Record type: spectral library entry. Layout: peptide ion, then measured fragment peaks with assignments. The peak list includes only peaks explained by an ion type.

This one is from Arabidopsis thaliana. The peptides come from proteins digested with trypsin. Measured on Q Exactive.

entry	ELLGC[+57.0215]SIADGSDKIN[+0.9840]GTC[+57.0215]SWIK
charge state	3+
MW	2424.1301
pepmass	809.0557
m/z	INTENSITY	ion
129.103	0.164	y1-H2O
133.044	0.169	immonium C(cam)
147.114	0.198	y1
159.093	0.172	immonium W
215.140	1.000	a2
225.124	0.167	b2-H2O
243.136	0.555	b2
260.198	0.072	y2
338.210	0.186	b3-H2O
395.231	0.075	b4-H2O
446.282	0.060	y3
733.854	0.162	y13²⁺
826.888	0.323	y15²⁺
851.411	0.322	y7
883.417	0.171	y16²⁺
926.940	0.226	y17²⁺
966.441	0.525	y8
1035.482	0.334	y19²⁺
1079.516	0.206	y9
1092.002	0.073	y20²⁺
1092.511	0.160	y20²⁺ 13C
1466.695	0.083	y13
Estimated probability: 0.99